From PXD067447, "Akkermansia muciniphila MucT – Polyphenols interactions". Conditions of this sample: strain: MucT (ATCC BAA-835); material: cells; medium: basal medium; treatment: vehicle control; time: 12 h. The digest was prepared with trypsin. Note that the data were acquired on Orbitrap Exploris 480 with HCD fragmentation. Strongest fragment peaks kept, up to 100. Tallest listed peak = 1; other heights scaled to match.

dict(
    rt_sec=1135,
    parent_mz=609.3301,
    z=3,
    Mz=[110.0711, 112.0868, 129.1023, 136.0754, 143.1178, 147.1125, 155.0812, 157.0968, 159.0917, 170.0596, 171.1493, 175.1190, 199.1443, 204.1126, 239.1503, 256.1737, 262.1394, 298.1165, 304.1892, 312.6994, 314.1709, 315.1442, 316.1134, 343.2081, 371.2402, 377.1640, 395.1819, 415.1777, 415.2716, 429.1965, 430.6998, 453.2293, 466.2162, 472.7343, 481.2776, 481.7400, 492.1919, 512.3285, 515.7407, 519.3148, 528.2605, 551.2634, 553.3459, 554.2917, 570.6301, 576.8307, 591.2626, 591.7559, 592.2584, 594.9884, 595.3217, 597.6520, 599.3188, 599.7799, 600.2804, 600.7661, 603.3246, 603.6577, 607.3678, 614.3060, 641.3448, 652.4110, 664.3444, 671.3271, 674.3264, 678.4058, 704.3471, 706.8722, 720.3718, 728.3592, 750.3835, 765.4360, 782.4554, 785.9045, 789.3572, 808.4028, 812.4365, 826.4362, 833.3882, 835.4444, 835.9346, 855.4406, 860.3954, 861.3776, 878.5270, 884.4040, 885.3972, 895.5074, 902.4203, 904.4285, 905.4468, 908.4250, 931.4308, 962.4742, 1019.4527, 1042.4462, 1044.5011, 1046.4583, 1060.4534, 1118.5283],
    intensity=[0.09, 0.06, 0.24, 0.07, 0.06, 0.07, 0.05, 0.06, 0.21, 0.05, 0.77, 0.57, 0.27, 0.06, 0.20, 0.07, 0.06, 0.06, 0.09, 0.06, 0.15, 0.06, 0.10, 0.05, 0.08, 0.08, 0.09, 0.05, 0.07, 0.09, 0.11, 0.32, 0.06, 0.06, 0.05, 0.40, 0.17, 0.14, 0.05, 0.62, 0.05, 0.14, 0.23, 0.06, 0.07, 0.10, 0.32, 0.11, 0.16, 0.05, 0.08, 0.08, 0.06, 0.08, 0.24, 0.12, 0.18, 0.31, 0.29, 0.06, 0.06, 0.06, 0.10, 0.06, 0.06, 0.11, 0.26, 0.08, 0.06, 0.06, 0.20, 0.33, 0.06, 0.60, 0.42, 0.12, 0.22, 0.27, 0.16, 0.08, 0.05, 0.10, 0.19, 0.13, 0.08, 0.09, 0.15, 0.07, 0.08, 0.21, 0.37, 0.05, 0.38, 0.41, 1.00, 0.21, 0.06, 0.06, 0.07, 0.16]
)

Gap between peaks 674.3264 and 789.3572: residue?
The difference is 115.0308, which corresponds to aspartate (D), residue mass 115.0269.

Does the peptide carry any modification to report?
No, none.

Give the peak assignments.
y1+ +R (175.1190), y3+ +PV (371.2402), y5++ +PR (312.6994), y7+ +SA (782.4554), y10++ +AAL (519.3148), y11++ +D (576.8307), y12++ +E (641.3448), y13++ +M (706.8722), y14++ +S (750.3835), y15++ +A (785.9045), b2+ +VR (256.1737), b6+ (674.3264), b7+ +D (789.3572), b7++ (395.1819), b8+ +A (860.3954), b8++ (430.6998), b9+ +A (931.4308), b9++ (466.2162), b10+ +L (1044.5011), b14++ (728.3592), b16++ +PV (826.4362), y5-NH3+ (607.3678), y5-NH3++ (304.1892), y6-NH3+ (678.4058), y7-NH3+ (765.4360), y8-NH3+ (878.5270), y16-NH3++ (855.4406), b2-NH3+ (239.1503), b5-NH3+ (528.2605), precursor-H2O+++ (603.3246), precursor-NH3+++ (603.6577), int EDA (316.1134), immonium R-NH3 (112.0868)

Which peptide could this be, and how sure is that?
{"VRASMEDAALSAPRPVR": "99%"}
Looks chimeric with: VVDAEIVDDDK, charge 2, m/z 609.30; its peaks: y1+ (147.1125), b2+ (199.1443), y2+ (262.1394), b3+ (314.1709), y3+ (377.1640), y4+ (492.1919), y5+ (591.2626), y6+ (704.3471), y7+ (833.3882), y8+ (904.4285), y9+ (1019.4527), y10+ (1118.5283)